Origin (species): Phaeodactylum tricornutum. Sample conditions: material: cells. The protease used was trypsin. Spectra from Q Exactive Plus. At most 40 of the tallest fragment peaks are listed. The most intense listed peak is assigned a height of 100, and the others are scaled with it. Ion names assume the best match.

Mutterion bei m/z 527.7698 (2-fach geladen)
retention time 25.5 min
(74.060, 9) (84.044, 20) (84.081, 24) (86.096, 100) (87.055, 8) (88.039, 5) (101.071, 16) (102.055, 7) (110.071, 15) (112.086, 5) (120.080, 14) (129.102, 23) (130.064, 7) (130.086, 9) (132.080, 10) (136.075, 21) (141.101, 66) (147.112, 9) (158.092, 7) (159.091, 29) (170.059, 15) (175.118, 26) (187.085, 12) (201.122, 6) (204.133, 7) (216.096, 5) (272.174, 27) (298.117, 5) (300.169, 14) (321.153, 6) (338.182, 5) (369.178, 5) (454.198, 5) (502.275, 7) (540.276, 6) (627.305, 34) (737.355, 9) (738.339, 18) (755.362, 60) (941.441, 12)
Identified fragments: 175.118 = y1 +R | 338.182 = y2 +Y | 540.276 = y4 +TT | 627.305 = y5 +S | 755.362 = y6 +Q | 941.441 = y7 +W | 300.169 = b2 +IW | 158.092 = y1-NH3 | 321.153 = y2-NH3 | 737.355 = y6-H2O | 738.339 = y6-NH3 | 369.178 = y6-H2O^2 | 272.174 = a2 | 216.096 = internal QS | 74.060 = T immonium | 84.044 = Q-NH3 immonium | 86.096 = L/I immonium | 101.071 = Q immonium | 112.086 = R-NH3 immonium | 136.075 = Y immonium | 159.091 = W immonium
Ranking: {"IWQSTTYR": "99%"}
Modifications: none
Elemental formula: C48H71N13O14
Intensity explained: 63%
Cleavages seen: 6 of 7
From protein: Coatomer subunit beta' (COPbeta2, B7FZS9)
Protein positions: 255-262
Species: Phaeodactylum tricornutum
Observed mass: 1053.525 Da